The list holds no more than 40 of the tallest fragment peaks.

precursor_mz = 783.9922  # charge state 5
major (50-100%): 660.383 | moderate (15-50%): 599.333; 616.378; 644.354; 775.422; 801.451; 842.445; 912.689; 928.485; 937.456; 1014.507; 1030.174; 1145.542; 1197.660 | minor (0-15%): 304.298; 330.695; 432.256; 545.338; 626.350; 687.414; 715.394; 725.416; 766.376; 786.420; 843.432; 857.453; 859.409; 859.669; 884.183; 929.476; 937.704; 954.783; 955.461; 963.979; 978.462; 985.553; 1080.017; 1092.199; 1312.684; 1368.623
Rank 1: VAVNVC[Carbamidomethyl]WLLHELADHMTAGDGERPASTPLDPLFQR
Match probability: 0.90
Modified residues: carbamidomethylation on C6; Molecular formula: C172H267N49O52S2; Precursor error: +1.3 ppm; Cleavages seen: 9 of 34; From protein: HEAT repeat-containing protein (TGGT1_295040, A0A125YVL7); Protein positions: 527-561; Observed mass: 3914.925 Da
Marked peaks: {"330.695": "y5 2+", "660.383": "y5", "775.422": "y6", "842.445": "y15 2+", "928.485": "y17 2+", "955.461": "y18-NH3 2+", "963.979": "y18 2+", "985.553": "y8", "1014.507": "y19 2+", "1080.017": "y20 2+", "1145.542": "b21 2+"}

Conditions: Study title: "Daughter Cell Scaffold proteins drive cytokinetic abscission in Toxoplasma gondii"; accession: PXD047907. The sample material stems from Toxoplasma gondii GT1. Conditions of this sample: material: tachyzoites. Digestion enzyme: trypsin. Measured on Q Exactive.